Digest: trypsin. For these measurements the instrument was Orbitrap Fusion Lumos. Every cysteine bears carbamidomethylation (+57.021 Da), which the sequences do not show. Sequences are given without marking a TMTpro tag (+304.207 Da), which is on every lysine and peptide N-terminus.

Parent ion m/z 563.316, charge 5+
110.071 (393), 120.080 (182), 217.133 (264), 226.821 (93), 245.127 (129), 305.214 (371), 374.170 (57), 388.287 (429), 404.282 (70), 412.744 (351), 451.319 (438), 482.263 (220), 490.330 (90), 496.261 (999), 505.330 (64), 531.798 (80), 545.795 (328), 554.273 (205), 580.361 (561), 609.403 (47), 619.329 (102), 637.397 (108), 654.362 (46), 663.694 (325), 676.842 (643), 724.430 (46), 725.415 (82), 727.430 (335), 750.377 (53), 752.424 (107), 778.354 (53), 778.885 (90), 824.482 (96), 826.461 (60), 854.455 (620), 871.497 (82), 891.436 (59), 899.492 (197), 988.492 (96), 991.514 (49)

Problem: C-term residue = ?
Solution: K, lysine.

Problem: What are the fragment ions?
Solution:
110.071  Imm-H
120.080  Imm-F
217.133  int PF-CO
245.127  int PF
305.214  whole tag
374.170  int PFE
404.282  b1+
412.744  y4++
451.319  y1+
490.330  int GK
496.261  b6++
505.330  b2+
545.795  b7++
580.361  y2+
619.329  b8++
637.397  int FGK
663.694  b12+++
676.842  b9++
725.415  b4+
727.430  y3+
750.377  b10++
752.424  int DFGK
778.885  b11++
824.482  y4+
826.461  a5+
854.455  b5+
991.514  b6+

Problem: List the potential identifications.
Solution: VTYGEHVFDFGKPFEK
Probability: 0.99
Other possibilities: none